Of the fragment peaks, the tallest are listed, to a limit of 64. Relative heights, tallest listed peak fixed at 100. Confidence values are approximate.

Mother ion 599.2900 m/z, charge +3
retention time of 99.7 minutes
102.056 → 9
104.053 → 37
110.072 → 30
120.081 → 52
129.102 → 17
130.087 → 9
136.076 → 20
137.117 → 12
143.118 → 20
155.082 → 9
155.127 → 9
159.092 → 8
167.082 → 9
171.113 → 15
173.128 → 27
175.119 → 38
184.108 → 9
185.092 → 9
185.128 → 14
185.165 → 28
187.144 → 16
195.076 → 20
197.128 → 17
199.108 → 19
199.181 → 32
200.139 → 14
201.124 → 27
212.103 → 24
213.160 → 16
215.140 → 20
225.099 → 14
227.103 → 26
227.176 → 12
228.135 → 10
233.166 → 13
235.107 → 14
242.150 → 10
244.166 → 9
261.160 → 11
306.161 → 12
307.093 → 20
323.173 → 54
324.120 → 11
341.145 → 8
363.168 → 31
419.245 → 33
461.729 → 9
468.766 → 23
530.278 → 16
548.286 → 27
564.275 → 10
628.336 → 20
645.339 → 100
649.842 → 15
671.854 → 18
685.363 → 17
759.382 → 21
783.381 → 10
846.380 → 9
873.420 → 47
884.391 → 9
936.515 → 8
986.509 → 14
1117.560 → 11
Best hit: NPEISHMLNNPELMR selected as M+1 (confidence 90%)
Modifications: none | Formula: C75H123N23O24S2 | Backbone bonds with an ion: 11 of 14 | Protein match: Ubiquilin-4 (UBQLN4, Q9NRR5) | Location: 232-246
Labelled peaks: [(175.119, "y1"), (306.161, "y2"), (419.245, "y3"), (548.286, "y4"), (645.339, "y5"), (323.173, "y5++"), (759.382, "y6"), (873.420, "y7"), (986.509, "y8"), (1117.560, "y9"), (212.103, "b2"), (341.145, "b3"), (461.729, "b8++"), (530.278, "y4-H2O"), (783.381, "y13-H2O++"), (195.076, "b2-NH3"), (324.120, "b3-NH3"), (184.108, "a2"), (173.128, "int. IS-CO"), (199.108, "int. PE-CO"), (200.139, "int. LN-CO"), (201.124, "int. IS"), (225.099, "int. SH"), (227.103, "int. PE"), (228.135, "int. LN"), (564.275, "int. PEISH"), (102.056, "immonium E"), (104.053, "immonium M"), (110.072, "immonium H")]

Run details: The biological material was derived from Homo sapiens. Conditions of this sample: material: prostate tissue, formalin-fixed paraffin-embedded; method: Super-SILAC spike-in standard, SAX fractionation, Q Exactive; extract: whole cell protein extract, FASP digest. The peptides result from digestion with trypsin. Fragmentation by HCD.